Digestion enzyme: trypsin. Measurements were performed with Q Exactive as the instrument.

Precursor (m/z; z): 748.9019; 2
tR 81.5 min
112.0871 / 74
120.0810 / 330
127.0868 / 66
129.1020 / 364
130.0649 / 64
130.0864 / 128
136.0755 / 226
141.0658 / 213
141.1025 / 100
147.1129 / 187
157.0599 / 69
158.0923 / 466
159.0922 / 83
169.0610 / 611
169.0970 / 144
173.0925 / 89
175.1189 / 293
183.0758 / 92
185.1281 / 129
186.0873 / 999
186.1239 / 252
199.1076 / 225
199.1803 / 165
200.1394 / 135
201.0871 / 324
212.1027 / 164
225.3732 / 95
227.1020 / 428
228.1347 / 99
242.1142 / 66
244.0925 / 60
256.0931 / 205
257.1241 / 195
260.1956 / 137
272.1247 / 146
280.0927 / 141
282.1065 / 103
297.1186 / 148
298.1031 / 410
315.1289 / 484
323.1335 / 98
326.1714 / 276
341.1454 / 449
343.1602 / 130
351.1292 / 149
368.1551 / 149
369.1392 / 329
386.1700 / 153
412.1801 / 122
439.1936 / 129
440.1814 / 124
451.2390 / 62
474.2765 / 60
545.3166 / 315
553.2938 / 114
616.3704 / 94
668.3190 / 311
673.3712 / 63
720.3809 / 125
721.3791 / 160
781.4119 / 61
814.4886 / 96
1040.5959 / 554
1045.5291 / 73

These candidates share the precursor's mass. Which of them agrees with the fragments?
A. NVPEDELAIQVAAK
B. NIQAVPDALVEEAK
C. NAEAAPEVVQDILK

C, sequence NAEAAPEVVQDILK. The number of matched b and y ions is 1 for A, 2 for B and 8 for C.

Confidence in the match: 0.99
Explained peaks: 129.10 (y1-H2O), 130.09 (y1-NH3), 141.10 (int AP-CO), 147.11 (y1), 158.09 (a2), 169.06 (b2-NH3), 169.10 (int AP), 173.09 (int AE-CO), 183.08 (int AE-H2O), 186.09 (b2), 199.11 (int PE-CO), 200.14 (int VQ-CO), 201.09 (int AE), 227.10 (int PE), 228.13 (int VQ), 244.09 (int QD), 260.20 (y2), 272.12 (int AEA), 297.12 (b3-H2O), 298.10 (b3-NH3), 315.13 (b3), 326.17 (int PEV), 343.16 (int VQD), 368.16 (b4-H2O), 369.14 (b4-NH3), 386.17 (b4), 439.19 (b5-H2O), 440.18 (b5-NH3), 553.29 (int PEVVQ), 616.37 (y5), 814.49 (y7), 1040.60 (y9)